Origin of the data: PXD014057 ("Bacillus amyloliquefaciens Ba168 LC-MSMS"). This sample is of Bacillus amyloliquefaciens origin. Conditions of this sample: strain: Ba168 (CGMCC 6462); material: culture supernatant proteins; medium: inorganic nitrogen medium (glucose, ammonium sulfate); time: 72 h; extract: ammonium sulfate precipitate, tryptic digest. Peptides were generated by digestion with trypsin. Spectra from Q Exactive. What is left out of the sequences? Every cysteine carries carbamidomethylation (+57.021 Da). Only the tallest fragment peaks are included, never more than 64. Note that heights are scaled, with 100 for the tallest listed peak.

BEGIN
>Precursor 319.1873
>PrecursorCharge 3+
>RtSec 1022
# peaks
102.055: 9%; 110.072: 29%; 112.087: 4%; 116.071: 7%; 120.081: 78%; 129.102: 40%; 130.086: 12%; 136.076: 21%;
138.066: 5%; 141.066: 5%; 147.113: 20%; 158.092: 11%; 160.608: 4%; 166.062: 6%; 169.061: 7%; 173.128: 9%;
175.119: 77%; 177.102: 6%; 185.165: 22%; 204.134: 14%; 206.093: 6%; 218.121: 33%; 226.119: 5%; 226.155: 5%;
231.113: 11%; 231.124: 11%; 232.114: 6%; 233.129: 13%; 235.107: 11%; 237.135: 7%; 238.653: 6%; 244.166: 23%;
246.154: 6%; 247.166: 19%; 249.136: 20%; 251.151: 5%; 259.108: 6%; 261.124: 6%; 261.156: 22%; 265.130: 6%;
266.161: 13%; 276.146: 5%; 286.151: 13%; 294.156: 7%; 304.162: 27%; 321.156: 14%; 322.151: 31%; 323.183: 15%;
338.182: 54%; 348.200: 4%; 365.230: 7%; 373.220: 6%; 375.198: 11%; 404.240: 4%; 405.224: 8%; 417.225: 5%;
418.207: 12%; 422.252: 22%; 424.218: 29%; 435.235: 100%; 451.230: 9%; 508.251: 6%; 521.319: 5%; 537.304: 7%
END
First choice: KHVGVPYR (confidence 99%)
Monoisotopic mass: 954.5399 Da
Mass error: +0.1 ppm
Protein: LysM peptidoglycan-binding domain-containing protein (PV946_00355, A0AAP4DGG5)
Taxon: Bacillus amyloliquefaciens
Observed mass: 954.540 Da
Order taken from the database: K1-H2
Annotated peaks: 435.24 [y3] | 175.12 [y1] | 338.18 [y2] | 218.12 [y3(2+)] | 110.07 [imm(H)] | 422.25 [b4] | 136.08 [imm(Y)] | 249.14 [b2-NH3] | 321.16 [y2-NH3] | 266.16 [b2] | 233.13 [int(PY-CO)] | 418.21 [y3-NH3] | 158.09 [y1-NH3] | 405.22 [b4-NH3] | 294.16 [int(HVG)] | 365.23 [b3] | 237.14 [int(HV)] | 261.12 [int(PY)] | 417.23 [y3-H2O] | 521.32 [b5] | 112.09 [imm(R-NH3)] | 404.24 [b4-H2O] | 348.20 [b3-NH3]